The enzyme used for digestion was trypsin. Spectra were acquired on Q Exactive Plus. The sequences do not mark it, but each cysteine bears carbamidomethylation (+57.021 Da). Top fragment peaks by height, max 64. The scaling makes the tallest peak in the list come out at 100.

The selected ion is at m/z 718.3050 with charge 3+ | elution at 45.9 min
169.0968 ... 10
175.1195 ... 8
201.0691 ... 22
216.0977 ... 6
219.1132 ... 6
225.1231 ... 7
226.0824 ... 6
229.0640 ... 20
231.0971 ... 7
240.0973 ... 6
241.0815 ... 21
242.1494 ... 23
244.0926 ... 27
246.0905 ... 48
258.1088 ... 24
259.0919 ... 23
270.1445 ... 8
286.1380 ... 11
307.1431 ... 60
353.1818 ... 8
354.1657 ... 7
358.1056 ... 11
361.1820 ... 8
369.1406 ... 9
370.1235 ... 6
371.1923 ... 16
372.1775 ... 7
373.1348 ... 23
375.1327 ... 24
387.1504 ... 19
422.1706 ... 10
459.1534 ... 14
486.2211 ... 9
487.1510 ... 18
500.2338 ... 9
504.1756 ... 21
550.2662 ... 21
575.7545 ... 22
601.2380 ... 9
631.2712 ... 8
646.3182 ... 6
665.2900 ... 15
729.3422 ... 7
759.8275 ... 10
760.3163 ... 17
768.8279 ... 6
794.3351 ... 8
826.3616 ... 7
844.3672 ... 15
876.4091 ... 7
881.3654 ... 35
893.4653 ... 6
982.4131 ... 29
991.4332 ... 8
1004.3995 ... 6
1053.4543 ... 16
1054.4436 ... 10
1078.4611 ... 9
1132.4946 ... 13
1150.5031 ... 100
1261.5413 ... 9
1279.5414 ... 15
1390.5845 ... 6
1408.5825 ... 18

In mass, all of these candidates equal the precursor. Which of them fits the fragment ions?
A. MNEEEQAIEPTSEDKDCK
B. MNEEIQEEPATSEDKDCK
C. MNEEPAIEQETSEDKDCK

Selected: B, MNEEIQEEPATSEDKDCK. Ion matches (b and y): 10 for A, 16 for B and 11 for C.

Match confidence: 99%
Fragment assignments: 169.0968 internal PA, 216.0977 internal NE-CO, 226.0824 internal NE-H2O, 229.0640 b2-NH3, 231.0971 internal EE-CO, 240.0973 internal QE-H2O, 241.0815 internal EE-H2O, 242.1494 internal IQ, 244.0926 internal NE, 246.0905 b2, 258.1088 internal QE, 259.0919 internal EE, 270.1445 internal PAT, 307.1431 y2, 353.1818 internal EIQ-H2O, 354.1657 internal EEI-H2O, 358.1056 b3-NH3, 369.1406 internal QEE-H2O, 371.1923 internal EIQ, 372.1775 internal EEI, 373.1348 internal NEE, 375.1327 b3, 387.1504 internal QEE, 422.1706 y3, 486.2211 internal NEEI, 487.1510 b4-NH3, 500.2338 internal EEIQ, 504.1756 b4, 550.2662 y4, 575.7545 y10++, 631.2712 y11-H2O++, 665.2900 y5, 759.8275 y13-H2O++, 760.3163 y13-NH3++, 768.8279 y13++, 794.3351 y6, 881.3654 y7, 982.4131 y8, 1053.4543 y9, 1132.4946 y10-H2O, 1150.5031 y10, 1261.5413 y11-H2O, 1279.5414 y11, 1390.5845 y12-H2O, 1408.5825 y12